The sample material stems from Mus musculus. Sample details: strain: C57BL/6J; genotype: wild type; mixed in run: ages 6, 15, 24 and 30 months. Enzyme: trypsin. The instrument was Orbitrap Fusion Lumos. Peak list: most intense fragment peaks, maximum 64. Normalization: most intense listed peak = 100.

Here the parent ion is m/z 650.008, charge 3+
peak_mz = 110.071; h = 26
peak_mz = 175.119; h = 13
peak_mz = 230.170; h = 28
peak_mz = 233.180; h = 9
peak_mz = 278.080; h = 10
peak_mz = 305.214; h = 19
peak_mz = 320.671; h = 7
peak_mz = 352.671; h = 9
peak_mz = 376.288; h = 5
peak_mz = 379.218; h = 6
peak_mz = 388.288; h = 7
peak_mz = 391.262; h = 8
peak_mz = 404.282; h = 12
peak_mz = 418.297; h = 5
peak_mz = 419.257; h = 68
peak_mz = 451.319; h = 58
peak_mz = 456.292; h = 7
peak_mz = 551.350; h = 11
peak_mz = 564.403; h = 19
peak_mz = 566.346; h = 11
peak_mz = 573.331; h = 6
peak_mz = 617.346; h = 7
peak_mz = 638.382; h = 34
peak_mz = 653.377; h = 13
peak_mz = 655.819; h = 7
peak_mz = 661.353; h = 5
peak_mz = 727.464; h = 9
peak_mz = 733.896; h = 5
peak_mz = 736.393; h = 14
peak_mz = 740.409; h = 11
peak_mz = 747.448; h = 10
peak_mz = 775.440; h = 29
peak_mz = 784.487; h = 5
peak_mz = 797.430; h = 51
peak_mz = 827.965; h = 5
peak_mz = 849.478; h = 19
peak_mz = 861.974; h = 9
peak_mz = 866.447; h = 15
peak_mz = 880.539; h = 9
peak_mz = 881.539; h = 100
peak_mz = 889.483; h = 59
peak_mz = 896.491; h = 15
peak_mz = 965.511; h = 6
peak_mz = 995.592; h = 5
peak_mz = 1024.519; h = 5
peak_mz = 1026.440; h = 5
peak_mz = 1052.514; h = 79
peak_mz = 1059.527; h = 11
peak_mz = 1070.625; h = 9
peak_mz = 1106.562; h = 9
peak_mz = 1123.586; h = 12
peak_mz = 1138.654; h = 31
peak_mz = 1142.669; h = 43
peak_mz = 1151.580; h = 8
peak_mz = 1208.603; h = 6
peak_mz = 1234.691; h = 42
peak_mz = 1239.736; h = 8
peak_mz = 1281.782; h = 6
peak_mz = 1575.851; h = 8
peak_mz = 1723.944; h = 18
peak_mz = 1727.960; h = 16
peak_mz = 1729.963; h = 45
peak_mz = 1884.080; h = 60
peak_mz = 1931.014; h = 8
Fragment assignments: y1 at 451.319, y2 at 566.346, y3 at 653.377, y4 at 740.409, y5 at 797.430, y6 at 896.491, y7 at 1059.527, y9++ at 655.819, b1 at 404.282, b2 at 551.350, b3 at 638.382, b4 at 775.440, b5 at 889.483, b6 at 1052.514, b7 at 1151.580, b8 at 1208.603, b4-H2O++ at 379.218, a1 at 376.288, a4 at 747.448, a6 at 1024.519, a7 at 1123.586, imm(H) at 110.071, whole tag at 305.214
Assignment: [TMTpro]-VFSHNM[Dioxidation]VGSSDK[TMTpro]
Confidence: 0.90
Also possible: none in contention
Modifications: a TMTpro tag on the N-terminus, dioxidation on M6 and a TMTpro tag on K12
Formula: C71[13C]14H136N18[15N]4O27S
Calculated monoisotopic mass: 1947.0017 Da
Intensity explained: 41%
Cleavages seen: 11 of 11
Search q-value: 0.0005
Protein: Myosin-binding protein C, cardiac-type (Mybpc3, O70468)
Protein positions: 1135-1146
Neutral mass: 1947.002 Da
Order taken from the database: none